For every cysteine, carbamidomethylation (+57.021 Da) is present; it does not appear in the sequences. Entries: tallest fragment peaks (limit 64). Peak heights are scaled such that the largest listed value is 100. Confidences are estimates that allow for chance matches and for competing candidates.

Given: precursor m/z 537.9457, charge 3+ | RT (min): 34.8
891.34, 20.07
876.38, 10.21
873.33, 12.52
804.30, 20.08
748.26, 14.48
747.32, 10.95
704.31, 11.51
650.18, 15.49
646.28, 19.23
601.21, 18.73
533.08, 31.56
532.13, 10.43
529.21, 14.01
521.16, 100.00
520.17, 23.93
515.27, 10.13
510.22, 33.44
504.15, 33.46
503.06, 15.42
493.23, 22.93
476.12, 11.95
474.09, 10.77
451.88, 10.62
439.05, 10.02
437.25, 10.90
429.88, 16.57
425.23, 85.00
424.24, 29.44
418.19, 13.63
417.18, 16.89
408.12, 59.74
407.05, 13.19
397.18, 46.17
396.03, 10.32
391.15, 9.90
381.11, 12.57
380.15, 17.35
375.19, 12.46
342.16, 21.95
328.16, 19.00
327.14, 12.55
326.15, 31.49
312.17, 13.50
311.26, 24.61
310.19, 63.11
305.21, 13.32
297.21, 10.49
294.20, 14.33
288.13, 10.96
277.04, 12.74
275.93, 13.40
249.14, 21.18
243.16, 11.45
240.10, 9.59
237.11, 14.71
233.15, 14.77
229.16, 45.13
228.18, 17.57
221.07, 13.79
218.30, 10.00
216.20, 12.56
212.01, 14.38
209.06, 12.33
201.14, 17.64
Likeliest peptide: SKDATFASGTLDLSAK, 0.99
Chemical formula: C69H114N18O26; Calculated monoisotopic mass: 1610.8152 Da; Error: +0.1 ppm; Bonds covered: 8 of 15; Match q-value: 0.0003; From protein: Major biofilm matrix component (tasA, P54507); Position in protein: 34-49; Precursor neutral mass: 1610.815 Da; Residues the ladder does not order: S1-T5, D12-L13, S14-K16
Interpreted peaks: y5 (533.08); b6²⁺ (326.15); y8 (804.30); y9 (891.34); y6 (646.28); b6 (650.18); b5 (503.06); y3 (305.21); y7 (747.32)

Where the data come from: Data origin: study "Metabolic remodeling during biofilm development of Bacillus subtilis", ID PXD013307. In terms of species, the sample is from Bacillus subtilis subsp. subtilis NCIB 3610 = ATCC 6051 = DSM 10. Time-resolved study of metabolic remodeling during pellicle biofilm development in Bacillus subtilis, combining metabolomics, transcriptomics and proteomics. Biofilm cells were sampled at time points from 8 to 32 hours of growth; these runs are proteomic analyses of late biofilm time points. Proteolytic enzyme: trypsin. Fragmentation used: HCD. Low-resolution MS/MS; allow 0.5 m/z on fragment masses.